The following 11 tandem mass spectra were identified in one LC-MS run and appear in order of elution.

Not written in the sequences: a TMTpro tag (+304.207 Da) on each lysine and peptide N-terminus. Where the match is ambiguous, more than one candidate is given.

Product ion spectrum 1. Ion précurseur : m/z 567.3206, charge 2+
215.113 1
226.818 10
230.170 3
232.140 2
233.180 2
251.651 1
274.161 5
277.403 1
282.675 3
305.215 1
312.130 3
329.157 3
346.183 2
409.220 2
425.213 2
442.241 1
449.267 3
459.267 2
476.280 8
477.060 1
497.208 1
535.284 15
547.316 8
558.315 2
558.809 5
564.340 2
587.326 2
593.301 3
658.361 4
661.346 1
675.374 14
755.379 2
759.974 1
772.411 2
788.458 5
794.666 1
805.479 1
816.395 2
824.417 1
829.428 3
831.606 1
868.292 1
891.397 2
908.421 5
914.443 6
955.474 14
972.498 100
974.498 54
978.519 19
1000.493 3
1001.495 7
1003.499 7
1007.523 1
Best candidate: GNAQLNGR
Certainty: near certain
Theoretical neutral mass: 1132.6274 Da; Measured neutral mass: 1132.627 Da
Annotation:
- 215.113: y2-NH3
- 232.140: y2
- 305.215: intact tag
- 329.157: y3-NH3
- 346.183: y3
- 442.241: y4-NH3
- 459.267: y4
- 476.280: b2
- 547.316: b3
- 558.315: p-H2O++
- 558.809: p-NH3++
- 587.326: y5
- 658.361: y6
- 675.374: b4
- 755.379: y7-NH3
- 772.411: y7
- 788.458: b5

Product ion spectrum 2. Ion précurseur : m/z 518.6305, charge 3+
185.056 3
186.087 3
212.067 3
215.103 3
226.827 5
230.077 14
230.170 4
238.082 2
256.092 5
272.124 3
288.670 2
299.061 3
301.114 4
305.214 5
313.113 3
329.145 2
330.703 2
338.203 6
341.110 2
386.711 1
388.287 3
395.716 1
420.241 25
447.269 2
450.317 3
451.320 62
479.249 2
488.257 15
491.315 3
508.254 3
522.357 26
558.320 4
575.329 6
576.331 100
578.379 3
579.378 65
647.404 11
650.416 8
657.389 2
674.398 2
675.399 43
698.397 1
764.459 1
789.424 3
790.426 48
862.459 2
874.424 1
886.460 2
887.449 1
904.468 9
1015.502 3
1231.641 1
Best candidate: DVGVDNAGAK
Certainty: near certain
Theoretical neutral mass: 1552.8706 Da; Measured neutral mass: 1552.870 Da
Annotation:
- 186.087: internal NA
- 215.103: internal VD
- 230.077: internal DN
- 272.124: internal GVD
- 301.114: internal DNA
- 305.214: intact tag
- 329.145: internal VDN
- 420.241: b1
- 451.320: y1
- 491.315: a2
- 522.357: y2
- 558.320: b3-H2O
- 576.331: b3
- 579.378: y3
- 647.404: a4
- 650.416: y4
- 657.389: b4-H2O
- 675.399: b4
- 764.459: y5
- 790.426: b5
- 862.459: y6-NH3
- 886.460: b6-H2O
- 887.449: b6-NH3
- 904.468: b6
- 1015.502: b8-NH3

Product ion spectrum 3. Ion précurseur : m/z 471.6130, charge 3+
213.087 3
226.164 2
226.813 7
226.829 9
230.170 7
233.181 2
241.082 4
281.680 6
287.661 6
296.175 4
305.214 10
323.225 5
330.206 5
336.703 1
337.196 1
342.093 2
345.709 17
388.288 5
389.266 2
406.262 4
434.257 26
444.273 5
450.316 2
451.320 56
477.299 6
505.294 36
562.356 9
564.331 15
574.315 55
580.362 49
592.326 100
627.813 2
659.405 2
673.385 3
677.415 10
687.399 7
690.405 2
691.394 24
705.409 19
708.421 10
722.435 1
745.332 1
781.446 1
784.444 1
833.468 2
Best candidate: EASLQEK
Certainty: near certain
Theoretical neutral mass: 1411.8168 Da; Measured neutral mass: 1411.817 Da
Annotation:
- 226.164: y1++
- 281.680: y2-H2O++
- 305.214: intact tag
- 345.709: y3-H2O++
- 406.262: a1
- 434.257: b1
- 451.320: y1
- 477.299: a2
- 505.294: b2
- 562.356: y2-H2O
- 564.331: a3
- 574.315: b3-H2O
- 580.362: y2
- 592.326: b3
- 677.415: a4
- 687.399: b4-H2O
- 690.405: y3-H2O
- 691.394: y3-NH3
- 705.409: b4
- 708.421: y3
- 833.468: b5

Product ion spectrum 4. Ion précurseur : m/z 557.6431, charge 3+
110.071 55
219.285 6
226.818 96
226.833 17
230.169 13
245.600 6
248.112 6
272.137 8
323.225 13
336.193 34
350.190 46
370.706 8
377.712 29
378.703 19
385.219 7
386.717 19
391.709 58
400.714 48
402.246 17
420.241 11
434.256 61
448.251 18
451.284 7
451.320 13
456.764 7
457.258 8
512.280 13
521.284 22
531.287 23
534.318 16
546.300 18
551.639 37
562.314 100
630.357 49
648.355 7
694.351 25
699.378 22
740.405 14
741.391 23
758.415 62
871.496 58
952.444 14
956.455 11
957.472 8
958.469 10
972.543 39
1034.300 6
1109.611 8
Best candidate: EQHTLQVELNR
Certainty: near certain
Theoretical neutral mass: 1669.9072 Da; Measured neutral mass: 1669.907 Da
Annotation:
- 110.071: H immonium
- 272.137: y2-NH3
- 350.190: b3++
- 370.706: y6-H2O++
- 385.219: y3-NH3
- 391.709: b4-H2O++
- 400.714: b4++
- 402.246: y3
- 434.256: b1
- 448.251: b5-H2O++
- 457.258: b5++
- 512.280: b6-H2O++
- 521.284: b6++
- 531.287: y4
- 534.318: a2
- 546.300: y9-H2O++
- 551.639: p-H2O+++
- 562.314: b2
- 630.357: y5
- 699.378: b3
- 740.405: y6-H2O
- 741.391: y6-NH3
- 758.415: y6
- 871.496: y7
- 972.543: y8
- 1109.611: y9

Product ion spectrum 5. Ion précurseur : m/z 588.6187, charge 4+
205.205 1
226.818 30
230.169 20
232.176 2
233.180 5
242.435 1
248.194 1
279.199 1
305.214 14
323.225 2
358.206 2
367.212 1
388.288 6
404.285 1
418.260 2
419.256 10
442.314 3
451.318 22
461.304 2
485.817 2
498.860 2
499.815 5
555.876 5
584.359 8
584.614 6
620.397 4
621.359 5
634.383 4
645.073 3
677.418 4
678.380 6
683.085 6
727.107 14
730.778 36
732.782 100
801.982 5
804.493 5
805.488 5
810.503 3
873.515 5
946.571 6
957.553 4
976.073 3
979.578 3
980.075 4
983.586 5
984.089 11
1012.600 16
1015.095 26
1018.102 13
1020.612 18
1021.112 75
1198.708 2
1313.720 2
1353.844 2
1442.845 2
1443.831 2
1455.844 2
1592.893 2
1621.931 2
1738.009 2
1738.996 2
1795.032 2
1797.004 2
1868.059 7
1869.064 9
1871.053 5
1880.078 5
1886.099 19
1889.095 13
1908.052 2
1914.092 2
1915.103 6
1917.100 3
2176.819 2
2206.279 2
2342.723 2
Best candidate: NFKNENLKK
Certainty: very likely
Theoretical neutral mass: 2350.4479 Da; Measured neutral mass: 2350.446 Da
Annotation:
- 305.214: intact tag
- 419.256: b1
- 442.314: y2++
- 451.318: y1
- 498.860: y3++
- 499.815: b3++
- 555.876: y4++
- 584.359: p-NH3++++
- 584.614: p-NH3++++ M+1
- 620.397: y5++
- 621.359: b5++
- 634.383: b8+++
- 645.073: y8+++
- 677.418: y6++
- 678.380: b6++

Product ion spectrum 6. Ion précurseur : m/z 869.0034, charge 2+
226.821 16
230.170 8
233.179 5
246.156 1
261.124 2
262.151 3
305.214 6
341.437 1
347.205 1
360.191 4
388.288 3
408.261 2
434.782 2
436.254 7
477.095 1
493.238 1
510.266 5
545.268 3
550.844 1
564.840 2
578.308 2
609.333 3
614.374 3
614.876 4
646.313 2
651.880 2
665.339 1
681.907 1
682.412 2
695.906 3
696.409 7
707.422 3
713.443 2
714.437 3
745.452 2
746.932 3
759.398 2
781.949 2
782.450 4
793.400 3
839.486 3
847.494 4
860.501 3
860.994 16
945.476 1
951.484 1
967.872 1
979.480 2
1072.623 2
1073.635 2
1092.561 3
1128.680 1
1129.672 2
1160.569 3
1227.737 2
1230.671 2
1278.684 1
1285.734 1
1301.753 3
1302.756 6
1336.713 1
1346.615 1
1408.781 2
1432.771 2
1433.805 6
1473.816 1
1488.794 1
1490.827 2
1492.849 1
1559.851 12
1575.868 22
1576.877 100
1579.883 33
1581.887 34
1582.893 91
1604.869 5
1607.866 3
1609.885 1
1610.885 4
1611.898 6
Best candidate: MKPYVYTAR
Certainty: very likely
Theoretical neutral mass: 1735.9940 Da; Measured neutral mass: 1735.992 Da
Annotation:
- 246.156: y2
- 305.214: intact tag
- 347.205: y3
- 408.261: a1
- 436.254: b1
- 493.238: y4-NH3
- 510.266: y4
- 564.840: b4++
- 609.333: y5
- 614.374: b5++
- 614.876: b5++ M+1
- 695.906: b6++
- 781.949: b8++
- 1128.680: b4
- 1227.737: b5
- 1301.753: y8
Likely also present: SGESQWITGPESR [z=2] - y2 262.151, y5 545.268, b3 578.308, y6 646.313, b4 665.339, y7 759.398, b5 793.400, y8 945.476, b6 979.480, b7 1092.561, y10 1160.569

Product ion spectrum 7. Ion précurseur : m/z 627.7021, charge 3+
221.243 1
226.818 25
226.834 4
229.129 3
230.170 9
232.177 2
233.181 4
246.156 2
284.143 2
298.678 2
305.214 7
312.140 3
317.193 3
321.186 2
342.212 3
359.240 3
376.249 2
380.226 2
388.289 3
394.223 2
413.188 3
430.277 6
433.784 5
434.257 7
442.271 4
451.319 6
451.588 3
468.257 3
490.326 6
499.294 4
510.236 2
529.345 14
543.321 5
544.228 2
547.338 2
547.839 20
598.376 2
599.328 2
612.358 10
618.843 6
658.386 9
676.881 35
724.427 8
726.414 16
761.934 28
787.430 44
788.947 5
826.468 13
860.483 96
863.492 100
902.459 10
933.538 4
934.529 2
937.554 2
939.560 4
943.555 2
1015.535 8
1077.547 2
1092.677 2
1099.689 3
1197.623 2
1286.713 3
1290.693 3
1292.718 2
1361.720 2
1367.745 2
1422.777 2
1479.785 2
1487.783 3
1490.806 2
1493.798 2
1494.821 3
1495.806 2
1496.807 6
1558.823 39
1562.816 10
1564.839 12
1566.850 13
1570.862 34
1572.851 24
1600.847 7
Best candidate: EKIDEEVALAR
Certainty: near certain
Theoretical neutral mass: 1880.0864 Da; Measured neutral mass: 1880.084 Da
Annotation:
- 229.129: y2-NH3
- 246.156: y2
- 305.214: intact tag
- 321.186: y6-NH3++
- 342.212: y3-NH3
- 359.240: y3
- 394.223: y7++
- 430.277: y4
- 433.784: b2++
- 434.257: b1
- 490.326: b3++
- 529.345: y5
- 547.839: b4++
- 612.358: b5++
- 658.386: y6
- 676.881: b6++
- 724.427: y10++
- 726.414: b7++
- 761.934: b8++
- 787.430: y7
- 902.459: y8
- 1015.535: y9

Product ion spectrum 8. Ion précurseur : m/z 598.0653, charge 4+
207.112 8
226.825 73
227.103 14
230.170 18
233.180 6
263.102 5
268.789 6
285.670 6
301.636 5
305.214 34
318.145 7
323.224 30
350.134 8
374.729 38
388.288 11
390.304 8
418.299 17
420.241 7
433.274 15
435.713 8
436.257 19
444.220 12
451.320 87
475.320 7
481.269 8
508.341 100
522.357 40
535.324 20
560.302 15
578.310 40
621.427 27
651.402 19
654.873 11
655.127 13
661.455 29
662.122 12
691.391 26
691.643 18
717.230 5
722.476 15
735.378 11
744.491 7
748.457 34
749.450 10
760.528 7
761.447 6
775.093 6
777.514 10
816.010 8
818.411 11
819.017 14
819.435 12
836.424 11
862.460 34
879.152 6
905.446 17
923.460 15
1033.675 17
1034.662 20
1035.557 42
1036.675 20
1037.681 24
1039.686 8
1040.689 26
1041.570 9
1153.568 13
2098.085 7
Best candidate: DGTIGNVSFDETTPEAK
Certainty: near certain
Theoretical neutral mass: 2388.2306 Da; Measured neutral mass: 2388.232 Da
Annotation:
- 305.214: intact tag
- 350.134: internal SFD
- 374.729: y4++
- 420.241: b1
- 451.320: y1
- 522.357: y2
- 560.302: b3-H2O
- 578.310: b3
- 651.402: y3
- 691.391: b4
- 748.457: y4
- 862.460: b6

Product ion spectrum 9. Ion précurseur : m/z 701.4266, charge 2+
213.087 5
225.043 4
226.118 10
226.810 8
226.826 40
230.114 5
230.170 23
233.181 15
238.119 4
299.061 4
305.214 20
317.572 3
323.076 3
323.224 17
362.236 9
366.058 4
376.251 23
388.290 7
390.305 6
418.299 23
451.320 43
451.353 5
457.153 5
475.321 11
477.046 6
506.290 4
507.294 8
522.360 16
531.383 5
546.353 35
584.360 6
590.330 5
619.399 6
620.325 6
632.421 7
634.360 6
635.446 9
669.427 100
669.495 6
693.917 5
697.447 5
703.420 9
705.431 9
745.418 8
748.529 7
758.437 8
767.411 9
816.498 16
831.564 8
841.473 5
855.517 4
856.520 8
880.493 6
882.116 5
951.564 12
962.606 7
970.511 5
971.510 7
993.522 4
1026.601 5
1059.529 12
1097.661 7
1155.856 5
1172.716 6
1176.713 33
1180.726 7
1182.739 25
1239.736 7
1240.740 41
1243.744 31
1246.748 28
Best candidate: AMM[+15.9949]LLAK
Certainty: very likely
Theoretical neutral mass: 1400.8381 Da; Measured neutral mass: 1400.839 Da
Annotation:
- 305.214: intact tag
- 376.251: b1
- 451.320: y1
- 507.294: b2
- 522.360: y2
- 590.330: b3-CH4SO
- 635.446: y3
- 669.427: p-CH4SO++
- 748.529: y4
- 767.411: b4
- 816.498: b5-CH4SO
- 831.564: y5-CH4SO
- 880.493: b5
- 962.606: y6-CH4SO
- 1026.601: y6

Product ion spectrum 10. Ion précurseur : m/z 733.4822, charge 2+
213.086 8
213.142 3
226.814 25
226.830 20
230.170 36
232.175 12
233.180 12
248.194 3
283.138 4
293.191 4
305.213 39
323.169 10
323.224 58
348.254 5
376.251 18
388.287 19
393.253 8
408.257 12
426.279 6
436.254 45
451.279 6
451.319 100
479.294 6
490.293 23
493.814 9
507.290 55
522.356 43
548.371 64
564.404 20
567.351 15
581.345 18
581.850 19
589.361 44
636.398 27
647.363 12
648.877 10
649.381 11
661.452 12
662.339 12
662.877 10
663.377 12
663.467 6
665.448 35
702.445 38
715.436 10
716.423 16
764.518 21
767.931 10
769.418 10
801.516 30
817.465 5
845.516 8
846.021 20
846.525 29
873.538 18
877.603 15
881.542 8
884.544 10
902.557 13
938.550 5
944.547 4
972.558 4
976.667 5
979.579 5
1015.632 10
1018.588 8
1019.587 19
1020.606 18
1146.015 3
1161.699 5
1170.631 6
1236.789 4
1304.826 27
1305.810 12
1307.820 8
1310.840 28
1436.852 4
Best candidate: ANVIVTLK
Certainty: near certain
Theoretical neutral mass: 1464.9525 Da; Measured neutral mass: 1464.950 Da
Annotation:
- 305.213: intact tag
- 348.254: a1
- 376.251: b1
- 451.319: y1
- 490.293: b2
- 564.404: y2
- 589.361: b3
- 665.448: y3
- 702.445: b4
- 764.518: y4
- 801.516: b5
- 877.603: y5
- 884.544: b6-H2O
- 902.557: b6
- 976.667: y6
- 1015.632: b7

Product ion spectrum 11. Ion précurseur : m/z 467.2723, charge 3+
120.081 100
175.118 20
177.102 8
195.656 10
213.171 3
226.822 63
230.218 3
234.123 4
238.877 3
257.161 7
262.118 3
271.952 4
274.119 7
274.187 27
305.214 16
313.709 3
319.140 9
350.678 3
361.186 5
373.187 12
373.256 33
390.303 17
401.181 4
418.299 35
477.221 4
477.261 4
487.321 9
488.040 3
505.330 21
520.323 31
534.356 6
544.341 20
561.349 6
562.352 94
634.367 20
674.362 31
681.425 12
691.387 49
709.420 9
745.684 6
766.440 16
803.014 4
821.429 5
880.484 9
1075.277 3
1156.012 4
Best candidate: ISGFGNFVVR
Certainty: near certain
Theoretical neutral mass: 1398.7944 Da; Measured neutral mass: 1398.795 Da
Annotation:
- 120.081: F immonium
- 175.118: y1
- 234.123: internal NF-CO
- 257.161: y2-NH3
- 262.118: internal NF
- 274.187: y2
- 305.214: intact tag
- 319.140: internal FGN
- 361.186: internal NFV
- 373.256: y3
- 390.303: a1
- 418.299: b1
- 487.321: b2-H2O
- 505.330: b2
- 520.323: y4
- 534.356: a3
- 544.341: b3-H2O
- 562.352: b3
- 634.367: y5
- 674.362: y6-NH3
- 681.425: a4
- 691.387: y6
- 709.420: b4
- 766.440: b5
- 821.429: y7-NH3
- 880.484: b6

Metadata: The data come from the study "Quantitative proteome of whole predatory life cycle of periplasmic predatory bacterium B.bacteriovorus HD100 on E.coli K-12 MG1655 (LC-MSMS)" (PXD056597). The origin of the sample is Bdellovibrio bacteriovorus HD100. Sample conditions: strain: HD100 and K-12 MG1655; material: cell pellet; genotype: wild type; medium: Ca/HEPES buffer. Protease for the digest: trypsin. Instrument for these spectra: Orbitrap Fusion Lumos.